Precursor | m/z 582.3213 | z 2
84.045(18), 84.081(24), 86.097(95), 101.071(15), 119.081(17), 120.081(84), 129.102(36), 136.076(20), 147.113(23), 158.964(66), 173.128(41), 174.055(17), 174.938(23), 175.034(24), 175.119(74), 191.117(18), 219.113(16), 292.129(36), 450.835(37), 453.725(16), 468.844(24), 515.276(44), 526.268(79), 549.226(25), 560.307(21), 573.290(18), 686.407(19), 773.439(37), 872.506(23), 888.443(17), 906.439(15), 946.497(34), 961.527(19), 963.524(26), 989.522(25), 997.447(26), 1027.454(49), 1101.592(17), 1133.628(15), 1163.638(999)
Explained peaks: no ion series assigned
Proposed peptides: no reliable match

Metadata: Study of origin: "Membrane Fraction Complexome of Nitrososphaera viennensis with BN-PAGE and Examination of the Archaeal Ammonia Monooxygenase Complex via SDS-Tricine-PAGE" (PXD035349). The sample analysed here came from Nitrososphaera viennensis EN76. Proteins were proteolysed with trypsin. These spectra were measured on Q Exactive HF. Where isotope peaks gave a fragment's charge, it was converted to its singly charged m/z.